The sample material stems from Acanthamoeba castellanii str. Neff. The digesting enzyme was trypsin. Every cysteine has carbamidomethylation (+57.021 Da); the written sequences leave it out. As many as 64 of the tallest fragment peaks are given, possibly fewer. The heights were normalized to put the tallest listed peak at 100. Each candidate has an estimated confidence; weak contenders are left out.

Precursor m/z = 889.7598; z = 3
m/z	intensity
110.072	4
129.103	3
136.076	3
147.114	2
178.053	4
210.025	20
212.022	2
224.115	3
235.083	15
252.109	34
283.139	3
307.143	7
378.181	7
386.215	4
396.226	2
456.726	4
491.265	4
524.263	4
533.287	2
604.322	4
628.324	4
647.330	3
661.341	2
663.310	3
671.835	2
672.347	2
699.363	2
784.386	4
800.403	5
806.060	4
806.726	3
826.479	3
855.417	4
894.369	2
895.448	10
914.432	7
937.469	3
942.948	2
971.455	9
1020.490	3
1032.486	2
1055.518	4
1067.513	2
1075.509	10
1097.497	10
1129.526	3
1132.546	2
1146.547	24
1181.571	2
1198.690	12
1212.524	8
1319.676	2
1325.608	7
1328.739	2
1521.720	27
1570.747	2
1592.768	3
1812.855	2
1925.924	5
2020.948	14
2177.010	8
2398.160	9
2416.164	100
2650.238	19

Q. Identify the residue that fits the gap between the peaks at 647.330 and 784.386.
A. The spacing of 137.056 matches histidine (H), whose residue mass is 137.059.

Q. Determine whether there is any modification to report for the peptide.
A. No modifications to list.

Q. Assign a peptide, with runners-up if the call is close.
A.
* NHPGQIHAGYAPVLDCHTAHIACK: high, 99%

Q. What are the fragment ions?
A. 2416.16: y22 | 252.11: b2 | 1521.72: y13 | 1146.55: b11 | 235.08: b2-NH3 | 2020.95: y18 | 1075.51: b10 | 1097.50: y9 | 2398.16: y22-H2O | 1212.52: y10 | 2177.01: b20 | 378.18: y3 | 307.14: y2 | 1325.61: y11 | 800.40: y7 | 628.32: y5 | 110.07: imm H | 855.42: b8 | 491.27: y4 | 456.73: b9²⁺ | 784.39: b7 | 604.32: int PGQIHA | 806.06: y22³⁺ | 129.10: y1-H2O | 1592.77: y14 | 283.14: int PGQ | 224.12: a2 | 663.31: y11²⁺ | 937.47: y8 | 647.33: b6 | 1129.53: b11-NH3 | 136.08: imm Y | 671.84: b13²⁺ | 1067.51: y19²⁺ | 699.36: y6 | 147.11: y1 | 1812.86: y16 | 396.23: int PGQI | 533.29: int PGQIH